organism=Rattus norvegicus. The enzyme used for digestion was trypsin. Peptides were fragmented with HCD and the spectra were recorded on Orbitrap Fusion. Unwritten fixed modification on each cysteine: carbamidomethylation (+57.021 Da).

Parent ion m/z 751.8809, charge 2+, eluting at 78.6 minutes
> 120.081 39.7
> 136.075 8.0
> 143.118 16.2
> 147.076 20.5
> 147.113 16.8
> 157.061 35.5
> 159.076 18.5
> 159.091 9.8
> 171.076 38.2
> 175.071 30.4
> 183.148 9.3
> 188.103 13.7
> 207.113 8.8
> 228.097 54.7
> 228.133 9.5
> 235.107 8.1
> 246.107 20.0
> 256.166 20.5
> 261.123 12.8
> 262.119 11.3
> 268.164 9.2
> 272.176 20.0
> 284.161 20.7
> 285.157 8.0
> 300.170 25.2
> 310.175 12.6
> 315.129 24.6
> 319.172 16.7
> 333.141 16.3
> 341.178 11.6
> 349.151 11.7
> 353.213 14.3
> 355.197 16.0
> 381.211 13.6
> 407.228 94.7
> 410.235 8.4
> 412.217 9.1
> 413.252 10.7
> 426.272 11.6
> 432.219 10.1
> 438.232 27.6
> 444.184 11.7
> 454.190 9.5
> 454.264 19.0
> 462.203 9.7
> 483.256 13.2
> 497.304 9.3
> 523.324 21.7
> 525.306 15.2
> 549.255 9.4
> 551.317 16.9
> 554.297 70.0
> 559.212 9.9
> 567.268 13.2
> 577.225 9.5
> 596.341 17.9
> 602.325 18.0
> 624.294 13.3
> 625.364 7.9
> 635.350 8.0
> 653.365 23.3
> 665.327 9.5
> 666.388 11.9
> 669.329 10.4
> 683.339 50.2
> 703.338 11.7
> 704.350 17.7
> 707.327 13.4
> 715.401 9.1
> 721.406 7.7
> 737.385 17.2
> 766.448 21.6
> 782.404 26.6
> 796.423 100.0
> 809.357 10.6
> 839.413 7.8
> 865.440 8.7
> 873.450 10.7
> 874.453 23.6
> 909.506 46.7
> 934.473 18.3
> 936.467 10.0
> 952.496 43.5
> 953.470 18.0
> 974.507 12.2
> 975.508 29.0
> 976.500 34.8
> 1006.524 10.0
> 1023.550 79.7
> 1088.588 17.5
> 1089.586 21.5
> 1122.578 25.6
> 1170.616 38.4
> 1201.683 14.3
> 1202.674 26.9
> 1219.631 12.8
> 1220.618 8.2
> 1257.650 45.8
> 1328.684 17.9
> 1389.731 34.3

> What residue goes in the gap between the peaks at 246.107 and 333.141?
Observed 87.034, residue mass 87.032, matched to serine (S).

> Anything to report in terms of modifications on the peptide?
No, there is none to report.

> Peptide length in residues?
Residues: 13.

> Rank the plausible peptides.
SSASFNIIEFPYK 99%

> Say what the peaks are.
  796.423 y6
  407.228 y3
  1023.550 y8
  554.297 y4
  228.097 b3-H2O
  683.339 y5
  909.506 y7
  1257.650 y10
  120.081 immonium F
  1170.616 y9
  157.061 b2-H2O
  175.071 b2
  315.129 b4-H2O
  147.076 a2
  246.107 b3
  159.076 int. SA
  1328.684 y11
  147.113 y1
  333.141 b4
  261.123 int. PY
  310.175 y2
  349.151 int. SFN
  262.119 int. FN
  1006.524 y8-NH3
  577.225 b6-NH3
  665.327 y5-H2O
  228.133 int. NI
  207.113 int. SF-CO
  235.107 int. SF
  136.075 immonium Y

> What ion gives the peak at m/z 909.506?
Identity of m/z 909.506: y7 - the last 7 residues (IIEFPYK), charge 1+.

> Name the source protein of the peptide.
Integrin subunit alpha V (Itgav, F1LZX9), residues 947 to 959.

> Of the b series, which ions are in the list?
b2, b3 and b4.

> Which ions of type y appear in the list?
y1, y2, y3, y4, y5, y6, y7, y8, y9, y10 and y11.